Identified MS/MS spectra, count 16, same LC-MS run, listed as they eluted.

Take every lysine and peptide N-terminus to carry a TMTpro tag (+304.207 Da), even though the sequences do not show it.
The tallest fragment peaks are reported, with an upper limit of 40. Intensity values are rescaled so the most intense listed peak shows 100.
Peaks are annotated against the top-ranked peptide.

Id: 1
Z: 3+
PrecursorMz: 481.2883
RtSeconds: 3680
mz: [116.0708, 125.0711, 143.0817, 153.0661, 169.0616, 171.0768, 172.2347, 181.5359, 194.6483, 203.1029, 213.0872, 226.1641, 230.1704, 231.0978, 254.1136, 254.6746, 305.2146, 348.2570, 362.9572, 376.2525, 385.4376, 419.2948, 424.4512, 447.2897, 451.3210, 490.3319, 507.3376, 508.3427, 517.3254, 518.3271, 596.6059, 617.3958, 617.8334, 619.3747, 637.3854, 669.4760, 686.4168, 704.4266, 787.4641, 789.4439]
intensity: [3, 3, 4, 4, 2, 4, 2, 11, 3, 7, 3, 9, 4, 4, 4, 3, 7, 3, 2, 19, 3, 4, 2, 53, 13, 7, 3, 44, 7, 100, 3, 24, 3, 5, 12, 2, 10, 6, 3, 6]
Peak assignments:
y1 +K	451.3210
y1^2+	226.1641
y2 +G	508.3427
y2^2+	254.6746
y3 +E	637.3854
b1 +A	376.2525
b2 +A	447.2897
b3 +A	518.3271
b4 +V	617.3958
b5 +S	704.4266
y3-H2O	619.3747
b5-H2O	686.4168
b6-H2O	787.4641
a1	348.2570
a2	419.2948
a3	490.3319
AA internal	143.0817
TE-CO internal	203.1029
TE-H2O internal	213.0872
TE internal	231.0978
tag ion	305.2146
Best hit: AAAVSTEGK - secure, 99%
Precursor error: -0.2 ppm
Share of listed intensity explained: 83%
Protein match: Talin rod domain-containing protein 1 (Tlnrd1, Q9ERE8)

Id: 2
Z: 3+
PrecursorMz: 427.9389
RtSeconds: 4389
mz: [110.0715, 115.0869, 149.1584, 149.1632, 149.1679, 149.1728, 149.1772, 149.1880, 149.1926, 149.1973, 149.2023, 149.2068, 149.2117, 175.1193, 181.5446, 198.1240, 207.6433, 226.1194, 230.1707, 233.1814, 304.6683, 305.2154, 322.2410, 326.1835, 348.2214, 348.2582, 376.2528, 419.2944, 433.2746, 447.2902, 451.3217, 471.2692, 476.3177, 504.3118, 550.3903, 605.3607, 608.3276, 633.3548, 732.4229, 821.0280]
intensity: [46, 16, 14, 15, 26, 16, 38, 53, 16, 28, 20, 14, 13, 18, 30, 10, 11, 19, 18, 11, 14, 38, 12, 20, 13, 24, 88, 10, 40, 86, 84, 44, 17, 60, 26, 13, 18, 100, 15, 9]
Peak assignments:
y1 +K	451.3217
y2 +V	550.3903
b1 +A	376.2528
b2 +G	433.2746
b3 +A	504.3118
b4 +E	633.3548
b5 +V	732.4229
a1	348.2582
a3	476.3177
a4	605.3607
tag ion	305.2154
Best hit: AGAEVVK - secure, 98%
Precursor error: -0.0 ppm
Share of listed intensity explained: 43%
Protein match: Tyrosine--tRNA ligase, cytoplasmic (Yars1, Q91WQ3)

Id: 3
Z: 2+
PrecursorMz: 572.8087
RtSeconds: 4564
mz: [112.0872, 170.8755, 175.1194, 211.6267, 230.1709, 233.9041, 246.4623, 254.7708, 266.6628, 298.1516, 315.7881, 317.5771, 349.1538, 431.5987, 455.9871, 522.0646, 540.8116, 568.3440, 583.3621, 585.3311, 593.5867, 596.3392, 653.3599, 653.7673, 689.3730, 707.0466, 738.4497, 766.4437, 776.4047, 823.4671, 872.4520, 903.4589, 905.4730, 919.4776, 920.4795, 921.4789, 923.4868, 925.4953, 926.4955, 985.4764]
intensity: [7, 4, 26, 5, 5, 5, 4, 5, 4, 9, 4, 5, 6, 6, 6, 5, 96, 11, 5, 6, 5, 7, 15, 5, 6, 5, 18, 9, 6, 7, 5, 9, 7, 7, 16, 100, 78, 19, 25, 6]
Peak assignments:
y1 +R	175.1194
b3 +SGF	596.3392
b4 +G	653.3599
b5 +I	766.4437
b6 +G	823.4671
y7-CH4SO	689.3730
a3	568.3440
a5	738.4497
precursor-CH4SO^2+	540.8116
Imm-R-NH3	112.0872
Best hit: SGFGIGM(+15.99)R - probable, 90%
Precursor error: -0.2 ppm
Share of listed intensity explained: 35%
Protein match: Glutamate receptor ionotropic, NMDA 1 (Grin1, P35438)

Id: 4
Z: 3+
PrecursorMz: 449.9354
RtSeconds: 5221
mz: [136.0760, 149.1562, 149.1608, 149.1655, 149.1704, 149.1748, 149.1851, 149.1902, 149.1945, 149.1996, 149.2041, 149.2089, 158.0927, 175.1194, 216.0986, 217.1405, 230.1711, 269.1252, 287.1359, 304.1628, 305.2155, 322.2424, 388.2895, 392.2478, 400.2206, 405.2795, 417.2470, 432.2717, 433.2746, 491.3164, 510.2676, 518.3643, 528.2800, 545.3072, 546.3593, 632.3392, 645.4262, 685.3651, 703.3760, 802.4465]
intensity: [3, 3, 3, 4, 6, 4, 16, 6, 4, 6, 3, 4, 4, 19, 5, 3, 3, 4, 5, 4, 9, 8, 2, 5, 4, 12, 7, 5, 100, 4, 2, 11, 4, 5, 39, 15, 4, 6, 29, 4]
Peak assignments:
y1 +R	175.1194
y2 +E	304.1628
y3 +L	417.2470
y4 +Q	545.3072
y5 +S	632.3392
y6 +A	703.3760
y7 +V	802.4465
b1 +Q	433.2746
b2 +I	546.3593
b3 +V	645.4262
y1-NH3	158.0927
y2-NH3	287.1359
y3-NH3	400.2206
y4-NH3	528.2800
y6-H2O	685.3651
a1	405.2795
a2	518.3643
SQ internal	216.0986
tag ion	305.2155
Best hit: QIVASQLER - secure, 99%
Precursor error: +0.1 ppm
Share of listed intensity explained: 74%

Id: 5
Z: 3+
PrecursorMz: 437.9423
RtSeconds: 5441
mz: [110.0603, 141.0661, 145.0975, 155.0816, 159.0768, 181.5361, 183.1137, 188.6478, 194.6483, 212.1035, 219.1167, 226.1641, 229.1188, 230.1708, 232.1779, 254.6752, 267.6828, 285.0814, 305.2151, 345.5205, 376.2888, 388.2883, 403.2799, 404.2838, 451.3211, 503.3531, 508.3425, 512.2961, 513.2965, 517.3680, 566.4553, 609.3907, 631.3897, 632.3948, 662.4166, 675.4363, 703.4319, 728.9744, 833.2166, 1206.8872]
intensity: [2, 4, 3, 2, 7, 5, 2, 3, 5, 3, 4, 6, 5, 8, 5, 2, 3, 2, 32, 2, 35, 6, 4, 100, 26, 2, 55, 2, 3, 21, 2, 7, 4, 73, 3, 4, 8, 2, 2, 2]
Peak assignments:
y1 +K	451.3211
y1^2+	226.1641
y2 +G	508.3425
y2^2+	254.6752
y3 +T	609.3907
b1 +V	404.2838
b2 +I	517.3680
b3 +D	632.3948
b4 +A	703.4319
y4-H2O	662.4166
a1	376.2888
a4	675.4363
TG-H2O internal	141.0661
TG internal	159.0768
ID internal	229.1188
tag ion	305.2151
Best hit: VIDATGK - probable, 95%
Precursor error: -0.3 ppm
Share of listed intensity explained: 83%
Protein match: Dihydropyrimidinase-related protein 5 (Dpysl5, Q9EQF6)

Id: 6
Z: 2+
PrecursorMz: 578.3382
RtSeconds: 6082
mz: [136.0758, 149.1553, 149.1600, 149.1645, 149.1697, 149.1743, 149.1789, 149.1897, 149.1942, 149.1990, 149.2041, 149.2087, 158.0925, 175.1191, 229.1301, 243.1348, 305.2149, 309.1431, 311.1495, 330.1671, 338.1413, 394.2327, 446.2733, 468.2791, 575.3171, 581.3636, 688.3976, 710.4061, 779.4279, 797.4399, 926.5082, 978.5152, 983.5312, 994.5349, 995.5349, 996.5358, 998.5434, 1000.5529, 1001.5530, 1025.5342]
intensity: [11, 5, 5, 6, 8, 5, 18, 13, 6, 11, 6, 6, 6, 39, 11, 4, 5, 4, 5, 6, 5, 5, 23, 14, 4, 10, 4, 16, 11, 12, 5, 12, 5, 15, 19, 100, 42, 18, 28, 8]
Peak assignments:
y1 +R	175.1191
y4 +SLA	446.2733
y5 +E	575.3171
y6 +I	688.3976
b1 +Y	468.2791
b2 +I	581.3636
b3 +E	710.4061
b4 +S	797.4399
y1-NH3	158.0925
y2-NH3	229.1301
b4-H2O	779.4279
IES internal	330.1671
Imm-Y	136.0758
tag ion	305.2149
Best hit: YIESLAR - secure, 98%
Precursor error: -0.1 ppm
Share of listed intensity explained: 32%
Protein match: CLIP-associating protein 1 (Clasp1, Q80TV8)

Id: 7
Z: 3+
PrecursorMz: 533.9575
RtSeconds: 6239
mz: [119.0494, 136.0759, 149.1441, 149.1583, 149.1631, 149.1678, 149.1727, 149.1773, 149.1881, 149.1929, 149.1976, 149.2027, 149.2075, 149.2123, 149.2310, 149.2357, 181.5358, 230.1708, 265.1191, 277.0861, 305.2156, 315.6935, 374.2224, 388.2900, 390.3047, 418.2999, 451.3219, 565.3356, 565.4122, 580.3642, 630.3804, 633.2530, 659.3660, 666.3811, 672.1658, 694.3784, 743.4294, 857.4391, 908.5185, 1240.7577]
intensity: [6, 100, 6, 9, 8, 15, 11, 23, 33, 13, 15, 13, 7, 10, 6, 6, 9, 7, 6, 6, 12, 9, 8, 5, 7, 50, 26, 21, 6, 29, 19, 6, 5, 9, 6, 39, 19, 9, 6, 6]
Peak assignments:
y1 +K	451.3219
y2 +E	580.3642
y3 +Y	743.4294
b1 +I	418.2999
b2 +M(+15.99)	565.3356
b3 +E	694.3784
b4 +Y	857.4391
b3-CH4SO	630.3804
a1	390.3047
a3	666.3811
M(+15.99)E internal	277.0861
Imm-Y	136.0759
tag ion	305.2156
Best hit: IM(+15.99)EYYEK - secure, 99%
Precursor error: -0.3 ppm
Share of listed intensity explained: 57%
Protein match: V-type proton ATPase subunit E 1 (Atp6v1e1, P50518)

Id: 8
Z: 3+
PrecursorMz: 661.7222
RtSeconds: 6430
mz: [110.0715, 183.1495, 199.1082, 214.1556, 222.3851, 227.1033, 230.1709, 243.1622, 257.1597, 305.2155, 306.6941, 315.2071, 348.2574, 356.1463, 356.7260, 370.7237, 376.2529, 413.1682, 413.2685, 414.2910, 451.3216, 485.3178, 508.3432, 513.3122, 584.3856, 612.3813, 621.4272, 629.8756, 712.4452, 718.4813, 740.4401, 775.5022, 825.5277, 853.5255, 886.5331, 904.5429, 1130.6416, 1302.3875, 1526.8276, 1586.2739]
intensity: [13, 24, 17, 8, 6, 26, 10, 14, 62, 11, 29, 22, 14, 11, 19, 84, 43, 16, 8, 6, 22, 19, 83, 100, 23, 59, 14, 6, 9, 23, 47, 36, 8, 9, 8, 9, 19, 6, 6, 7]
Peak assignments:
y1 +K	451.3216
y2 +G	508.3432
y3 +I	621.4272
y4 +P	718.4813
y5 +G	775.5022
y6 +E	904.5429
y8 +PE	1130.6416
b1 +A	376.2529
b2 +H	513.3122
b2^2+	257.1597
b3 +V	612.3813
b3^2+	306.6941
b4 +Q	740.4401
b4^2+	370.7237
b5 +I	853.5255
y6-H2O	886.5331
a1	348.2574
a2	485.3178
a3	584.3856
a4	712.4452
a5	825.5277
PE-CO internal	199.1082
PE internal	227.1033
PEE internal	356.1463
PEEG internal	413.1682
Imm-H	110.0715
tag ion	305.2155
Best hit: AHVQIPEEGPIGK - secure, 99%
Precursor error: +0.1 ppm
Share of listed intensity explained: 85%
Protein match: Protein piccolo (Pclo, Q9QYX7)

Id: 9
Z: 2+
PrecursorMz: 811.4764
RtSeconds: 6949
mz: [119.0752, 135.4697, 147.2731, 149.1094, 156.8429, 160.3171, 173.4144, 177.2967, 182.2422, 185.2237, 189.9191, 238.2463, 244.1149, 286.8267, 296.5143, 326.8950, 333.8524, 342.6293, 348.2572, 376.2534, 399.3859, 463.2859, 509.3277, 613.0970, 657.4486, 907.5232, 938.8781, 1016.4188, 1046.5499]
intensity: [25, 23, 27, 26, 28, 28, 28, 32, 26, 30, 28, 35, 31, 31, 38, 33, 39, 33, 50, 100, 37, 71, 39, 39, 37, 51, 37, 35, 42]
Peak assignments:
b1 +A	376.2534
b2 +S	463.2859
b6	907.5232
a1	348.2572
Best hit: ASPLYATYK - probable, 90%
Precursor error: +0.6 ppm
Share of listed intensity explained: 25%
Protein match: Brain-enriched guanylate kinase-associated protein (Begain, Q68EF6)

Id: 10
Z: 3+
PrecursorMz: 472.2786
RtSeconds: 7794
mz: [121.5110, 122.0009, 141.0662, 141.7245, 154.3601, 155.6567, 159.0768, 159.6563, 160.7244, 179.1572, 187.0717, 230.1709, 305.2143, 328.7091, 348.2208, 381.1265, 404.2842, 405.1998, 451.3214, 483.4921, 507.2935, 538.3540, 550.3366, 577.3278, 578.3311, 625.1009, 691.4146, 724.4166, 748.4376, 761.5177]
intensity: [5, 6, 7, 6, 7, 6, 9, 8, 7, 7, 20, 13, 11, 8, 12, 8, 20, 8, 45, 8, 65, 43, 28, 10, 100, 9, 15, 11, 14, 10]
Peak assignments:
y1 +K	451.3214
y2 +S	538.3540
y4 +GE	724.4166
b1 +V	404.2842
b2 +C	507.2935
b3 +A	578.3311
b4 +L	691.4146
b5 +G	748.4376
a3	550.3366
GE-CO internal	159.0768
GE internal	187.0717
tag ion	305.2143
Best hit: VCALGESK - secure, 99%
Precursor error: -0.5 ppm
Share of listed intensity explained: 72%
Protein match: WD repeat-containing protein 1 (Wdr1, O88342)

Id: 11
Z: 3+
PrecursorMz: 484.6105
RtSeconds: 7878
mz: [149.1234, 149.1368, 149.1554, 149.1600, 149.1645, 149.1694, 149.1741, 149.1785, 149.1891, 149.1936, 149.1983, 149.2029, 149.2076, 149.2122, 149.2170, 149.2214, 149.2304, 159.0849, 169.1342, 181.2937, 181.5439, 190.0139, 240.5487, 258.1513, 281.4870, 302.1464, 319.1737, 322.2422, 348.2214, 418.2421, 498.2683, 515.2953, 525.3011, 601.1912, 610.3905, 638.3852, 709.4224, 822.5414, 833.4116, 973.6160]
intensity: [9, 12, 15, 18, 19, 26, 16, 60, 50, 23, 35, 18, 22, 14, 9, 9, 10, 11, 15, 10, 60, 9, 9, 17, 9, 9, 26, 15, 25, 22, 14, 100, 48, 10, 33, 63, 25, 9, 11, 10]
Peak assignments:
y3 +SGR	319.1737
y4 +V	418.2421
y5 +P	515.2953
y5^2+	258.1513
b2 +YG	525.3011
b3 +L	638.3852
b4 +A	709.4224
y3-NH3	302.1464
y5-NH3	498.2683
a3	610.3905
Best hit: YGLALDPVSGR - secure, 99%
Precursor error: -0.5 ppm
Share of listed intensity explained: 38%
Protein match: Protein bassoon (Bsn, O88737)

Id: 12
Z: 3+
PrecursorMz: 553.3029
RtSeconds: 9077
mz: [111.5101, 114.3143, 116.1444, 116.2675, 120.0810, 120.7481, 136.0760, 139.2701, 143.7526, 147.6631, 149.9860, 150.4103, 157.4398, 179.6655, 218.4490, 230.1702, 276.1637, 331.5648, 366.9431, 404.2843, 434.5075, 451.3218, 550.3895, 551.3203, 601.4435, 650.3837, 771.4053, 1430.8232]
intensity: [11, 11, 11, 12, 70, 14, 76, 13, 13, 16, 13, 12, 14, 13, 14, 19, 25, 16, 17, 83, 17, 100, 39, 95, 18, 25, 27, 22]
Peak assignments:
y1 +K	451.3218
y2 +V	550.3895
b1 +V	404.2843
b2 +M(+15.99)	551.3203
b4 +YG	771.4053
b3-CH4SO	650.3837
Imm-F	120.0810
Imm-Y	136.0760
Best hit: VM(+15.99)YGFCSVK - secure, 99%
Precursor error: +0.2 ppm
Share of listed intensity explained: 63%
Protein match: Drebrin (Dbn1, Q9QXS6)

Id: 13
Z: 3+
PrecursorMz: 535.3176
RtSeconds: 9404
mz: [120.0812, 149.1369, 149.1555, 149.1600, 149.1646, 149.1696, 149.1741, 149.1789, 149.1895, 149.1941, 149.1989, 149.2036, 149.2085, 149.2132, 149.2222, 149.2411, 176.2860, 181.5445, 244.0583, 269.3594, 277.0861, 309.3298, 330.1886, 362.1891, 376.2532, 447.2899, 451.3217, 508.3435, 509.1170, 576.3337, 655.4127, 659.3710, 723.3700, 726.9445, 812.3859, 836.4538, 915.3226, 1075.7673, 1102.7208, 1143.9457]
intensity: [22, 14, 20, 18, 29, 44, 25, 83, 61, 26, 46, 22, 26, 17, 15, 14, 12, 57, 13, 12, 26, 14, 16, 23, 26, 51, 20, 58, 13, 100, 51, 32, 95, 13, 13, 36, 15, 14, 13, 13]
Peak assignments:
y1 +K	451.3217
y2 +G	508.3435
y3 +F	655.4127
b1 +A	376.2532
b2 +A	447.2899
b3 +E	576.3337
b4 +M(+15.99)	723.3700
b5 +L	836.4538
b4-CH4SO	659.3710
Imm-F	120.0812
Best hit: AAEM(+15.99)LLFGK - secure, 99%
Precursor error: +0.6 ppm
Share of listed intensity explained: 40%

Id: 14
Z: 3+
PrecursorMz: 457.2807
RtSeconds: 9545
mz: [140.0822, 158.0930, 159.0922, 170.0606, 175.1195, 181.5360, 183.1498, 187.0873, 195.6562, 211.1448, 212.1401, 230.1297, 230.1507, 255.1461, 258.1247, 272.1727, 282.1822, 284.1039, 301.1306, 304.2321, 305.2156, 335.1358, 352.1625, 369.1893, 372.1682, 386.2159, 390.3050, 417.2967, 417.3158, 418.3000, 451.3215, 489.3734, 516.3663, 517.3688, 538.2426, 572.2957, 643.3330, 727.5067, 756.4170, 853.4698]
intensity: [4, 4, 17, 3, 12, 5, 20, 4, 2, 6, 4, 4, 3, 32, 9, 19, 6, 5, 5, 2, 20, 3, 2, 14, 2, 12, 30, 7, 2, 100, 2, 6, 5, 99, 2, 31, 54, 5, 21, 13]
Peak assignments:
y1 +R	175.1195
y2 +P	272.1727
y3 +N	386.2159
y4 +W	572.2957
y5 +A	643.3330
y6 +L	756.4170
y7 +P	853.4698
b1 +I	418.3000
b2 +V	517.3688
b4 +PL	727.5067
y1-NH3	158.0930
y2-NH3	255.1461
y3-NH3	369.1893
a1	390.3050
a2	489.3734
PL-CO internal	183.1498
PL internal	211.1448
AW-CO internal	230.1297
AW internal	258.1247
PLA internal	282.1822
WN internal	301.1306
AWN internal	372.1682
Imm-W	159.0922
tag ion	305.2156
Best hit: IVPLAWNPR - secure, 99%
Precursor error: +0.0 ppm
Share of listed intensity explained: 90%
Protein match: Contactin-associated protein 1 (Cntnap1, O54991)

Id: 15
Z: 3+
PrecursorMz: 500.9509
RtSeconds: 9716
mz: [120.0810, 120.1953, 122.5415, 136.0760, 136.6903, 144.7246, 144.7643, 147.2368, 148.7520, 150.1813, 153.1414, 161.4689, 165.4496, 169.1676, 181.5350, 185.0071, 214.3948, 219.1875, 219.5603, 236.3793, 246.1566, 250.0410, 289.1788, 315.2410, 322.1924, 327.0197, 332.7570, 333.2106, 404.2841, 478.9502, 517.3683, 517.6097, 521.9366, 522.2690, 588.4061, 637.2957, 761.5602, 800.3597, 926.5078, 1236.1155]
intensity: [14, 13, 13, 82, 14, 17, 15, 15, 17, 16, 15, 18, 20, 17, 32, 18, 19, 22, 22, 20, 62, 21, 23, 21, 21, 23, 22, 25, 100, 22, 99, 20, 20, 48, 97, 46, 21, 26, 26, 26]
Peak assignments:
y2 +AR	246.1566
y4 +FE	522.2690
y5 +D	637.2957
y6 +Y	800.3597
b1 +V	404.2841
b2 +I	517.3683
b3 +A	588.4061
Imm-F	120.0810
Imm-Y	136.0760
Best hit: VIALYDFEAR - secure, 99%
Precursor error: +0.0 ppm
Share of listed intensity explained: 48%
Protein match: Spectrin alpha chain, erythrocytic 1 (Spta1, P08032)

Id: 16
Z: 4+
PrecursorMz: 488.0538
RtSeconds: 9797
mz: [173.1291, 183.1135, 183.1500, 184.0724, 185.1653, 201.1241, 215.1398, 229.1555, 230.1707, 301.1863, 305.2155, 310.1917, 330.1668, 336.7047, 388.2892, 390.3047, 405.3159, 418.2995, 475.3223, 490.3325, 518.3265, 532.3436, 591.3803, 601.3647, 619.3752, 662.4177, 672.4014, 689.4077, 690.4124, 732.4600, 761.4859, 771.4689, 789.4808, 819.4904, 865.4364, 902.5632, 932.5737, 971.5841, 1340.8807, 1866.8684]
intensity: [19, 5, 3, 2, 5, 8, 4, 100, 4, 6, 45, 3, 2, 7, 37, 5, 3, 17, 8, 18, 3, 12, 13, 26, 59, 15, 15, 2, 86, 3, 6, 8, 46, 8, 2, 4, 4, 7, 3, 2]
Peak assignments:
y2 +PL	229.1555
b1 +L	418.2995
b2 +G	475.3223
b3 +G	532.3436
b4 +S	619.3752
b5 +A	690.4124
b6 +V	789.4808
b7 +I	902.5632
b4-H2O	601.3647
b5-H2O	672.4014
b6-H2O	771.4689
b8-H2O	971.5841
a1	390.3047
a4	591.3803
a5	662.4177
a6	761.4859
IS-CO internal	173.1291
IS-H2O internal	183.1135
IS internal	201.1241
SLE internal	330.1668
GK internal	490.3325
LEGK internal	732.4600
tag ion	305.2155
Best hit: LGGSAVISLEGKPL - secure, 99%
Precursor error: +0.4 ppm
Share of listed intensity explained: 84%
Protein match: Cofilin-1 (Cfl1, P18760)

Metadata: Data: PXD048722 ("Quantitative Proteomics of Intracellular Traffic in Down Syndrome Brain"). The biological material was derived from Mus musculus. Proteolysis was carried out with trypsin. The measurements were made on Orbitrap Fusion.